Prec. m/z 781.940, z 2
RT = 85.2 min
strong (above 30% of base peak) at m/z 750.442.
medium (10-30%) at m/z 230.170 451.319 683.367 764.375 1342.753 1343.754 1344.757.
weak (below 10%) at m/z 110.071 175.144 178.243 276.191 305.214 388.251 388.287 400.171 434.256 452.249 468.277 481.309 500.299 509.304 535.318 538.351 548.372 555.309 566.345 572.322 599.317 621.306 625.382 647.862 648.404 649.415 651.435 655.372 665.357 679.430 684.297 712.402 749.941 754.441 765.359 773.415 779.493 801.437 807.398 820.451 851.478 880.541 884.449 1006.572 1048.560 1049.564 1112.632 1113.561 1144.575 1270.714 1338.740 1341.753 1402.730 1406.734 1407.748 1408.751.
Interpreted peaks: 305.214: cleaved tag, 451.319: y1, 452.249: b1, 535.318: b2-CH4SO, 566.345: y2, 599.317: b2, 648.404: b3-CH4SO, 679.430: y3, 712.402: b3, 749.941: parent-CH4SO²⁺, 820.451: b5-CH4SO, 851.478: y5, 884.449: b5, 1048.560: b7-CH4SO
Best candidate: (tmtpro)-M(ox)FIGDLDK(tmtpro) (prob. 90%)
Modifications: a TMTpro tag on the N-terminus, oxidation on M1 and a TMTpro tag on K8
Molecular formula: C58[13C]14H117N11[15N]4O20S
Calculated monoisotopic mass: 1561.8671 Da
Backbone bonds with an ion: 6 of 7
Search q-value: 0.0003
Measured neutral mass: 1561.865 Da
Stretches of unproven order: G4-D5

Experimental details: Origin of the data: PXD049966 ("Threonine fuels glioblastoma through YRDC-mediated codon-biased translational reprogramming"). The sample was obtained from Homo sapiens. Experimental condition: strain: GSC456; material: glioblastoma stem cells; health: glioblastoma; fraction: 04. Peptides were generated by digestion with trypsin. Instrument: Orbitrap Fusion Lumos (fragmentation by HCD).